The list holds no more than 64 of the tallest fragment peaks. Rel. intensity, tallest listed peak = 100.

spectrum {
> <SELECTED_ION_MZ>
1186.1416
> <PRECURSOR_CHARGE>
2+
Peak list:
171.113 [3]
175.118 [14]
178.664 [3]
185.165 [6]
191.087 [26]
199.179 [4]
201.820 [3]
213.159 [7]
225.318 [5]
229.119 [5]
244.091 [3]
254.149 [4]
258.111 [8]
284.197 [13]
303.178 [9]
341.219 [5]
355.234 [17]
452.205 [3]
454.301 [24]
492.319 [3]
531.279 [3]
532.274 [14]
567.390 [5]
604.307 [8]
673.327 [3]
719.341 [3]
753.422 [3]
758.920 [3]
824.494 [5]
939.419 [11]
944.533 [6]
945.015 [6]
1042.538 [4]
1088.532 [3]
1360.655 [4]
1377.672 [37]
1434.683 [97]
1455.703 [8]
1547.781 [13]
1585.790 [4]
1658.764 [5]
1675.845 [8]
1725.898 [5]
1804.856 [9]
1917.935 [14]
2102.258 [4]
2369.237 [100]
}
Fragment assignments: {"b2+": 171.11, "y1+": 175.12, "int VL-CO": 185.17, "int VL": 213.16, "int EQ": 258.11, "b3+": 284.20, "y2+": 303.18, "b4+": 355.23, "b5+": 454.30, "b6+": 567.39, "y5+": 604.31, "y6+": 719.34, "b8+": 824.49, "y8+": 939.42, "y12-NH3+": 1360.66, "y12+": 1377.67, "y13+": 1434.68, "y14+": 1547.78, "y15+": 1675.85, "y16+": 1804.86, "y17+": 1917.94}
Ranked matches:
1) AVLAVIEQIGPELVGYDATEQR (very likely, 90%)
Modified residues: none
Mass error: +10.8 ppm
Explained intensity: 57%
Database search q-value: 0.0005
From protein: Enolase (eno2, A0ABY3Z4Z2)
Taxon: Streptomyces rimosus
Neutral mass: 2370.269 Da

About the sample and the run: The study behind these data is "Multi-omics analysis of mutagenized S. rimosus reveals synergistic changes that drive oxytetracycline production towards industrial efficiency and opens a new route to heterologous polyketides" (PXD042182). Origin (species): Streptomyces rimosus subsp. rimosus. Sample details: material: cells. enzyme=trypsin. Analysis was carried out on Q Exactive HF. The software merged each recognised isotope cluster into one peak at charge 1.